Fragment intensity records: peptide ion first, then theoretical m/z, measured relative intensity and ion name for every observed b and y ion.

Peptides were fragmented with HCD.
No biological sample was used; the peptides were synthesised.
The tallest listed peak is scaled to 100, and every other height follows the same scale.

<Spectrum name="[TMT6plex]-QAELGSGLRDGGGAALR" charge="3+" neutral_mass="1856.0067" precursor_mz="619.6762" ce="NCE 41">
<mz>175.119 601.342 558.308 358.229 749.894 750.400 716.369 785.413 650.360 714.376 429.266 872.470 728.414 671.393 714.881 841.955 628.843 544.320 815.446 359.240 593.818 430.277 571.330 288.203 487.299 521.791 985.554 436.738 493.281 565.307 685.865 1498.781 1499.792</mz>
<intensity>100 61 57 35 35 34 31 29 25 21 20 16 15 14 14 11 10 9 9 8 7 6 6 5 5 4 4 3 3 3 2 2 1</intensity>
<ann>"y1" "y7" "b3" "b1" "b14(2+)" "y16(2+)" "y8" "b15(2+)" "y14(2+)" "b13(2+)" "b2" "y9" "b5" "b4" "y15(2+)" "b16(2+)" "b10(2+)" "y6" "b6" "y3" "y13(2+)" "y4" "b9(2+)" "y2" "y5" "y11(2+)" "y10" "y9(2+)" "y10(2+)" "y12(2+)" "b12(2+)" "b14" "y16"</ann>
</Spectrum>

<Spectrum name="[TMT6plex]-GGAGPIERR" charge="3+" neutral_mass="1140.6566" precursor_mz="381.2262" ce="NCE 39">
<mz>472.272 175.119 415.250 344.213 166.114 364.214 335.703 331.220 428.243 399.733 811.451 460.263 287.192 573.347 682.409 727.421</mz>
<intensity>100 60 32 26 25 10 9 7 6 5 5 4 3 3 3 3</intensity>
<ann>"b4" "y1" "b3" "b2" "y2(2+)" "y6(2+)" "y5(2+)" "y2" "y8(2+)" "y7(2+)" "b7" "y3" "b1" "y4" "b6" "y6"</ann>
</Spectrum>

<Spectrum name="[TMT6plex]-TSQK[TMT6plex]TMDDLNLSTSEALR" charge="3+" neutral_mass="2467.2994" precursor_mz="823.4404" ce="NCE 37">
<mz>683.358 796.921 625.844 175.119 763.394 1103.605 1218.632 331.218 739.900 1147.601 502.811 853.463 876.479 990.521 676.362 418.250 452.287 568.331 575.315 896.979 546.308 1069.552</mz>
<intensity>100 51 49 43 26 26 21 17 17 17 15 15 15 15 13 9 9 9 9 9 6 6</intensity>
<ann>"b8(2+)" "b10(2+)" "b7(2+)" "y1" "y7" "y10" "y11" "b1" "b9(2+)" "b17(2+)" "b5(2+)" "b11(2+)" "y8" "y9" "y6" "b2" "b4(2+)" "b6(2+)" "y5" "b12(2+)" "b3" "y17(2+)"</ann>
</Spectrum>

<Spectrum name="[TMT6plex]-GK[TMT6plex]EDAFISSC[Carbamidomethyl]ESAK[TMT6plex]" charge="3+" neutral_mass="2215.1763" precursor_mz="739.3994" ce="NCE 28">
<mz>444.763 610.358 553.816 653.874 997.482 534.345 376.276 663.387 841.927 697.390 480.282 910.450 823.418 447.313 777.405 1328.672 387.250 885.443 1110.566 920.961 1106.625 412.213 888.519 1219.709 499.245 555.787 959.556 322.728 455.729</mz>
<intensity>100 71 62 34 33 32 21 21 20 19 16 16 15 14 13 9 7 7 6 5 5 4 4 3 2 2 2 1 1</intensity>
<ann>"b4(2+)" "b7(2+)" "b6(2+)" "b8(2+)" "y7" "y3" "y1" "y4" "b11(2+)" "b9(2+)" "b5(2+)" "y6" "y5" "y2" "b10(2+)" "y10" "b3(2+)" "b12(2+)" "y8" "b13(2+)" "b6" "y5(2+)" "b4" "b7" "y7(2+)" "y8(2+)" "b5" "b2(2+)" "y6(2+)"</ann>
</Spectrum>

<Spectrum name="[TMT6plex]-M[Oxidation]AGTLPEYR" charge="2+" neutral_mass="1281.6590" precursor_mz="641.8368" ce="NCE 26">
<mz>338.182 945.491 719.396 175.119 339.184 906.468 377.206 564.278 835.431 1108.555 606.312 677.362 448.243 505.264 778.409</mz>
<intensity>100 50 23 17 16 15 10 7 6 6 5 4 3 2 2</intensity>
<ann>"y2" "b7" "b5" "y1" "y5(2+)" "y8" "b1" "y4" "y7" "b8" "b4" "y5" "b2" "b3" "y6"</ann>
</Spectrum>